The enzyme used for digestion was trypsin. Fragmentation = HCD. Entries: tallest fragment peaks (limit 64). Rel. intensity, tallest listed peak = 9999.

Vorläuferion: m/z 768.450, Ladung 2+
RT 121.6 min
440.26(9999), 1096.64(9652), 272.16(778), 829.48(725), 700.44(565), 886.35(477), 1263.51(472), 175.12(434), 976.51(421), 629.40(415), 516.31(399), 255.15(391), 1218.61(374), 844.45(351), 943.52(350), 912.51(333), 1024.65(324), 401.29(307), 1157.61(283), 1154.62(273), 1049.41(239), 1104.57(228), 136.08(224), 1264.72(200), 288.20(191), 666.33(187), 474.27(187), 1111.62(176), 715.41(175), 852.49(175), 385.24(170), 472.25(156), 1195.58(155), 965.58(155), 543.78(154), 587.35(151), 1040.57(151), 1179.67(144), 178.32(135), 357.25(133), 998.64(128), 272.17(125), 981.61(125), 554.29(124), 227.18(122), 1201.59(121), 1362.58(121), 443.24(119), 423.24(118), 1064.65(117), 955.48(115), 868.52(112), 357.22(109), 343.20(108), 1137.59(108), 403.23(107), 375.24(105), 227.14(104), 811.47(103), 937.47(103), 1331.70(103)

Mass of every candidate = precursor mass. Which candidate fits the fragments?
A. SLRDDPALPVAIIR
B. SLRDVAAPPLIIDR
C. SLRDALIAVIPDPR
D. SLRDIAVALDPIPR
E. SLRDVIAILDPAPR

Best fit: E
Ion types: b and y; matched: 7 for A, 9 for B, 7 for C, 7 for D and 13 for E.

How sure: near certain
Fragment matches: {"y1": 175.12, "y2": 272.17, "y4": 440.26, "y8": 852.49, "y9": 965.58, "y10": 1064.65, "y11": 1179.67, "b3": 357.22, "b4": 472.25, "b8": 868.52, "b9": 981.61, "b10": 1096.64, "b12": 1264.72, "y2-17": 255.15, "y4-17": 423.24, "b5-17": 554.29, "IL internal": 227.18}
Probable co-eluting peptide: TGLIAGSGGASTLNQM[+15.9949]EALDILR (3+), giving b3 272.16, y2 288.20, b4 385.24, y3 401.29, y4 516.31, y5 629.40, y6 700.44, y7 829.48, y8 976.51, y9 1104.57, y10 1218.61, y11 1331.70